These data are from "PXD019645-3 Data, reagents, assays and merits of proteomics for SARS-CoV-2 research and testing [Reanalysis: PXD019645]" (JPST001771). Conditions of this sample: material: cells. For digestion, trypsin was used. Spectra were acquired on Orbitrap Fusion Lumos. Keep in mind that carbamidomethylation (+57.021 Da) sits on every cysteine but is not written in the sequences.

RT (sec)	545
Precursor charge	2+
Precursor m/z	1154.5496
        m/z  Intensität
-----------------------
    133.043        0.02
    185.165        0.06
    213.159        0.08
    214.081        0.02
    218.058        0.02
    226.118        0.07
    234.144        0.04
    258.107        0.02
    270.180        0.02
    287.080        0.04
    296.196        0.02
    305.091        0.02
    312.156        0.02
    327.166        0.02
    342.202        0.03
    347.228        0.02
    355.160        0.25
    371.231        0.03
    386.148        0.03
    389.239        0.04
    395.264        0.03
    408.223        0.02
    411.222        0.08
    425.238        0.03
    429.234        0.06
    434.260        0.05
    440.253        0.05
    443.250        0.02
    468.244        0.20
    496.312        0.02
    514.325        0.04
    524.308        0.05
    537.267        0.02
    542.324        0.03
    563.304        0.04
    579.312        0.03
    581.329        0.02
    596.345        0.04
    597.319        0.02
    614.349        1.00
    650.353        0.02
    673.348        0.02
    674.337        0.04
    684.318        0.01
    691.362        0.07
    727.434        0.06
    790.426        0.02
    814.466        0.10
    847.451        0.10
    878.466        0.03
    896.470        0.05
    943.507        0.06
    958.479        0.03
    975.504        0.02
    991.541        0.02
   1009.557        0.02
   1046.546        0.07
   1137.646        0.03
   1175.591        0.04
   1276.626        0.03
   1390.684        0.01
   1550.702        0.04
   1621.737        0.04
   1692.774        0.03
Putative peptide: LVGCSVAACNTEAQGVQESLSK (confidence 99%)
Chemical formula: C93H158N28O36S2 | Mass error: +0.5 ppm | Intensity explained: 26% | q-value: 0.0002 | Precursor neutral mass: 2307.085 Da | Order taken from the database: L1-V2, C4-V6, S21-K22
Peak annotations: y2+ (234.144); y3+ (347.228); y4+ (434.260); y5+ (563.304); y6+ (691.362); y7+ (790.426); y8+ (847.451); y9+ (975.504); y10+ (1046.546); y11+ (1175.591); y12+ (1276.626); y13+ (1390.684); y14+ (1550.702); y15+ (1621.737); y16+ (1692.774); b2+ (213.159); b3+ (270.180); y6-H2O+ (673.348); y6-NH3+ (674.337); y9-NH3+ (958.479); a2+ (185.165); internal-GCS-H2O (287.080); internal-GCS (305.091); immonium C(cam) (133.043)